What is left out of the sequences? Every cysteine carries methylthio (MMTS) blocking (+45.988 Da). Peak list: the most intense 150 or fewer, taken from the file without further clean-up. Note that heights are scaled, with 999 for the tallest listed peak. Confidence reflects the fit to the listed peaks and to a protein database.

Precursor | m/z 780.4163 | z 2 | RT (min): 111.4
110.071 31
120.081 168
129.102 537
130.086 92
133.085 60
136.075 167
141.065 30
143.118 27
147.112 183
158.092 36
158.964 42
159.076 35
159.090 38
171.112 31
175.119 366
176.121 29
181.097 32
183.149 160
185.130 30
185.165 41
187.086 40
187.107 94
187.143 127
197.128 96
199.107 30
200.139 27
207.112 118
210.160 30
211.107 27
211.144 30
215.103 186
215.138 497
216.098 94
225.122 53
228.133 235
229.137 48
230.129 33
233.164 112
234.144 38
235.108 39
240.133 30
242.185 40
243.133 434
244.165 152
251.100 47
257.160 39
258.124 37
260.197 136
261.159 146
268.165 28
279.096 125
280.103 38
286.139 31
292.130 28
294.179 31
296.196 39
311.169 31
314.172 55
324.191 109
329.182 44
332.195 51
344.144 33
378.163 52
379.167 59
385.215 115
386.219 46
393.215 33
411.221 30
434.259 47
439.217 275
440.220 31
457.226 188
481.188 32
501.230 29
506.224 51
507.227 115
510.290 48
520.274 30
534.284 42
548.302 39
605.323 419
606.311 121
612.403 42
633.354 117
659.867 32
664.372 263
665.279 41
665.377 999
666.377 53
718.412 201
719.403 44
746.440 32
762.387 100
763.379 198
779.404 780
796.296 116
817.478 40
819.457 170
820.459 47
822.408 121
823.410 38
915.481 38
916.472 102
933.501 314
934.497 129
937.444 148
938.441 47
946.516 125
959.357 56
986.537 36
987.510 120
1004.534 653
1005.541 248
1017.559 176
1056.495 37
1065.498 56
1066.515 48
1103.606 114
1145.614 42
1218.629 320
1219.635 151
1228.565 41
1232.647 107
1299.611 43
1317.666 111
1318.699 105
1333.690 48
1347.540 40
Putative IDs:
1. ELVDVANTIGNSSLK: 99%
Modified residues: none
Elemental formula: C66H114N18O25
Calculated mass: 1558.8203 Da
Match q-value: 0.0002
Precursor neutral mass: 1558.818 Da
Stretches of unproven order: E1-L2
Matched peaks:
129.10	y(1)-H2O
130.09	y(1)-NH3
147.11	y(1)
215.14	a(2)
225.12	b(2)-H2O
242.19	y(2)-H2O
243.13	b(2)
260.20	y(2)
286.14	internal DVA
311.17	internal NTI-H2O
314.17	internal VDV
324.19	b(3)-H2O
329.18	internal NTI
434.26	y(4)
439.22	b(4)-H2O
440.22	b(4)-H2O 13C
457.23	b(4)
548.30	y(5)
605.32	y(6)
718.41	y(7)
819.46	y(8)
820.46	y(8) 13C
915.48	y(9)-H2O
916.47	y(9)-NH3
933.50	y(9)
934.50	y(9) 13C
987.51	y(10)-NH3
1004.53	y(10)
1005.54	y(10) 13C
1103.61	y(11)
1218.63	y(12)
1219.64	y(12) 13C

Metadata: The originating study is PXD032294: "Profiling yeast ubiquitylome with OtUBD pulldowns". The biological material was derived from Saccharomyces cerevisiae. Sample conditions: material: whole cell lysate, affinity pulldown eluate; medium: YPD; time: mid-exponential phase. Protease: trypsin. Mass spectrometer used: Q Exactive.